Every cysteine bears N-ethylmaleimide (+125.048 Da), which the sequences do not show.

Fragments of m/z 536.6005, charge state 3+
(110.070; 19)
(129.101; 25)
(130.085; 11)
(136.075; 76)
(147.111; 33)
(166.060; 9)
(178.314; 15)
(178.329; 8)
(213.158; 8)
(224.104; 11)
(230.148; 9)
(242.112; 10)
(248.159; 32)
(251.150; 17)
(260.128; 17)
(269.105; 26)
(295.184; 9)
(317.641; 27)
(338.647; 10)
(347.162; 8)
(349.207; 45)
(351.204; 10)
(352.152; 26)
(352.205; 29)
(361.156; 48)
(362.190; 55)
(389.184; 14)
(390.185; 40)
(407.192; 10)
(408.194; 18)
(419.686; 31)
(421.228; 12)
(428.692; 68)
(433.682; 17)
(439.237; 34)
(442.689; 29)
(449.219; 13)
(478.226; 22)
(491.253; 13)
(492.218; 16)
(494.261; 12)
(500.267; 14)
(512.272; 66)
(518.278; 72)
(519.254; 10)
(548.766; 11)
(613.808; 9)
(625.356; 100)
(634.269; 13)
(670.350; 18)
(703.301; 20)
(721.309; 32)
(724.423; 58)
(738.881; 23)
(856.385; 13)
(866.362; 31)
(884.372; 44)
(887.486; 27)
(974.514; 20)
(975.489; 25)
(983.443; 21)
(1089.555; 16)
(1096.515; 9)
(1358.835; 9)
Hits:
- MHLHDSYVLYTTK: 0.99
Molecular formula: C73H110N18O21S | Error: -1.1 ppm | Share of listed intensity explained: 65% | Cleavages seen: 12 of 12 | Observed mass: 1606.780 Da | Residues the ladder does not order: none
Marked peaks:
(110.070; 19) <imm. H>
(129.101; 25) <y1-H2O>
(130.085; 11) <y1-NH3>
(136.075; 76) <imm. Y>
(147.111; 33) <y1>
(166.060; 9) <unknown>
(178.314; 15) <unknown>
(178.329; 8) <unknown>
(213.158; 8) <internal VL>
(224.104; 11) <unknown>
(230.148; 9) <y2-H2O>
(242.112; 10) <unknown>
(248.159; 32) <y2>
(251.150; 17) <internal HL>
(260.128; 17) <b4++>
(269.105; 26) <b2>
(295.184; 9) <unknown>
(317.641; 27) <b5++>
(338.647; 10) <unknown>
(347.162; 8) <unknown>
(349.207; 45) <y3>
(351.204; 10) <unknown>
(352.152; 26) <b6-H2O++>
(352.205; 29) <unknown>
(361.156; 48) <b6++>
(362.190; 55) <unknown>
(389.184; 14) <unknown>
(390.185; 40) <unknown>
(407.192; 10) <unknown>
(408.194; 18) <unknown>
(419.686; 31) <unknown>
(421.228; 12) <unknown>
(428.692; 68) <unknown>
(433.682; 17) <b7-H2O++>
(439.237; 34) <unknown>
(442.689; 29) <b7++>
(449.219; 13) <unknown>
(478.226; 22) <unknown>
(491.253; 13) <a4>
(492.218; 16) <b8++>
(494.261; 12) <y4-H2O>
(500.267; 14) <unknown>
(512.272; 66) <y4>
(518.278; 72) <unknown>
(519.254; 10) <b4>
(548.766; 11) <b9++>
(613.808; 9) <y10++>
(625.356; 100) <y5>
(634.269; 13) <b5>
(670.350; 18) <y11++>
(703.301; 20) <b6-H2O>
(721.309; 32) <b6>
(724.423; 58) <y6>
(738.881; 23) <y12++>
(856.385; 13) <unknown>
(866.362; 31) <b7-H2O>
(884.372; 44) <b7>
(887.486; 27) <y7>
(974.514; 20) <y8>
(975.489; 25) <unknown>
(983.443; 21) <b8>
(1089.555; 16) <y9>
(1096.515; 9) <b9>
(1358.835; 9) <unknown>

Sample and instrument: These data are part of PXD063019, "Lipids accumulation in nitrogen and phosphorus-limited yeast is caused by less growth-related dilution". The study covers Yarrowia lipolytica and Rhodotorula toruloides. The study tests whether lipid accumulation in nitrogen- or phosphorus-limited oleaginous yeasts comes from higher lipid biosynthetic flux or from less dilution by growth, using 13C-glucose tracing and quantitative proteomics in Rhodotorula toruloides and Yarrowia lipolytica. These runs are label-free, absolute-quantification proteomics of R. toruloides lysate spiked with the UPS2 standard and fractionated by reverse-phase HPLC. Conditions of this sample: strain: IFO0880; material: cells; method: label-free data-dependent acquisition, Orbitrap Fusion Lumos. Digest: trypsin. Which fragmentation method? HCD.